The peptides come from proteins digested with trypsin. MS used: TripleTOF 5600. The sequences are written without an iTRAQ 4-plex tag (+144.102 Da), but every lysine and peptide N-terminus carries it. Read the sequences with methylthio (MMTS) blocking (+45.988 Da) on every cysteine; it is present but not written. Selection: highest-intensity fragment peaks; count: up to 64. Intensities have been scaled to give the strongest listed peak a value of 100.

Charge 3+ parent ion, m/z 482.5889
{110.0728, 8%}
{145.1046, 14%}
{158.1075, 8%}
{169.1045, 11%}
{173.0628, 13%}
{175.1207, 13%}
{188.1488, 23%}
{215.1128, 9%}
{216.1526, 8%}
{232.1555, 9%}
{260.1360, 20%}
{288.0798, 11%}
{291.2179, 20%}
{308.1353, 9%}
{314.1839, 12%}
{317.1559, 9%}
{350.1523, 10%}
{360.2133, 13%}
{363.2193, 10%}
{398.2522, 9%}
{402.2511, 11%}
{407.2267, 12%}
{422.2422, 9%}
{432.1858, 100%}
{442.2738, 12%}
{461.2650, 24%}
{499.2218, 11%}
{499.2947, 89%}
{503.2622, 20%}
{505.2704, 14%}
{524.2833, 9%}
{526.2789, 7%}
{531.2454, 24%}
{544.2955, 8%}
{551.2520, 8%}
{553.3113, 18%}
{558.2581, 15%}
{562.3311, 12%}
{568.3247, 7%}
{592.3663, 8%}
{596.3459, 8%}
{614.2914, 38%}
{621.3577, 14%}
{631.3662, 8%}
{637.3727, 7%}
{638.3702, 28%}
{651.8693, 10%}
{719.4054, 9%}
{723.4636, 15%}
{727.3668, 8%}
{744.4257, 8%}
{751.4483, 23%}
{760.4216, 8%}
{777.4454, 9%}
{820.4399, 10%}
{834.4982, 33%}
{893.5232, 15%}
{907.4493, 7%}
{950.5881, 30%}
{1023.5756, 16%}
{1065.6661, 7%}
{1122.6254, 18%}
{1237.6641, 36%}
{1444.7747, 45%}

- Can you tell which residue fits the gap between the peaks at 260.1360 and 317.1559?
  With a residue mass of 57.0215, glycine (G) matches the gap of 57.0199.

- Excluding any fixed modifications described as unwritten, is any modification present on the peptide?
  Yes. On the peptide: oxidation on M5.

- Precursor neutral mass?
  1444.745 Da [(m/z − 1.00728) × 3].

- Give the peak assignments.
  b3 (432.19) | y5 (499.29) | b5-CH4SO (614.29) | y9-CH4SO (950.59) | y6-NH3 (638.37) | b4 (531.25) | y7-NH3 (751.45) | b1 (260.14) | y3-NH3 (314.18) | y4 (402.25) | y2-NH3 (215.11) | b2 (317.16) | b6-CH4SO (727.37)

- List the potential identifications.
  DGDVM[Oxidation]IRPAVRG
Probability correct: 99%
Alternatives: none

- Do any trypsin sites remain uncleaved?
  1, namely after R11.

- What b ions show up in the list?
  b1, b2, b3 and b4.